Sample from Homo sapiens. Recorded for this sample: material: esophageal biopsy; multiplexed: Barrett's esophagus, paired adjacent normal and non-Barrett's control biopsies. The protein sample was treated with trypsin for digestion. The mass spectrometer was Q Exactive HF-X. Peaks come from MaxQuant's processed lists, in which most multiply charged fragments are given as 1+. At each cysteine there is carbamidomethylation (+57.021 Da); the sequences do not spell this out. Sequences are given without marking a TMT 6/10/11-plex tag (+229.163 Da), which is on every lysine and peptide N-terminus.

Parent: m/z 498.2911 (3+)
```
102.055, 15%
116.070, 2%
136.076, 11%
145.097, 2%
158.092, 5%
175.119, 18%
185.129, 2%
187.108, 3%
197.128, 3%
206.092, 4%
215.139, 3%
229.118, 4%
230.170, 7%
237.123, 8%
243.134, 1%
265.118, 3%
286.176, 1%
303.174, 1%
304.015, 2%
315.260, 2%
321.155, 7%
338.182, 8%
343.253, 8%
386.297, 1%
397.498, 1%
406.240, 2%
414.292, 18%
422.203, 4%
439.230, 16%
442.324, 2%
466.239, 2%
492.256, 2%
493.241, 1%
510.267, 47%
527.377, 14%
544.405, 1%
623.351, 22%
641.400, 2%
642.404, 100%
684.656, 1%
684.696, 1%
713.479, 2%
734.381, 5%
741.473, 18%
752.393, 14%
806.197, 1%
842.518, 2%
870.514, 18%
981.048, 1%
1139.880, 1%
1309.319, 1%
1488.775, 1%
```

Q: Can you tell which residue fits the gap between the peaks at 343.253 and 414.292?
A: Observed 71.039, residue mass 71.037, matched to alanine (A).

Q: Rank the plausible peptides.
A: LALDVEIATYR
Chance of being right: 99%

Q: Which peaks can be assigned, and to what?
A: 102.055 -> immonium E | 136.076 -> immonium Y | 158.092 -> y1-NH3 | 175.119 -> y1 | 185.129 -> internal AL | 215.139 -> internal EI-CO | 229.118 -> internal LD | 230.170 -> whole tag | 237.123 -> internal TY-CO | 243.134 -> internal EI | 265.118 -> internal TY | 286.176 -> internal IAT | 303.174 -> y5-H2O++ | 315.260 -> a1 | 321.155 -> y2-NH3 | 338.182 -> y2 | 343.253 -> b1 | 386.297 -> a2 | 414.292 -> b2 | 422.203 -> y3-NH3 | 439.230 -> y3 | 492.256 -> y4-H2O | 493.241 -> y4-NH3 | 510.267 -> y4 | 527.377 -> b3 | 623.351 -> y5 | 642.404 -> b4 | 713.479 -> a5 | 734.381 -> y6-H2O | 741.473 -> b5 | 752.393 -> y6 | 842.518 -> a6 | 870.514 -> b6

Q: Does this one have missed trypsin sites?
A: None present.

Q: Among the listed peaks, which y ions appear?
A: y1, y2, y3, y4, y5 and y6.

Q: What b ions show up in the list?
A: b1, b2, b3, b4, b5 and b6.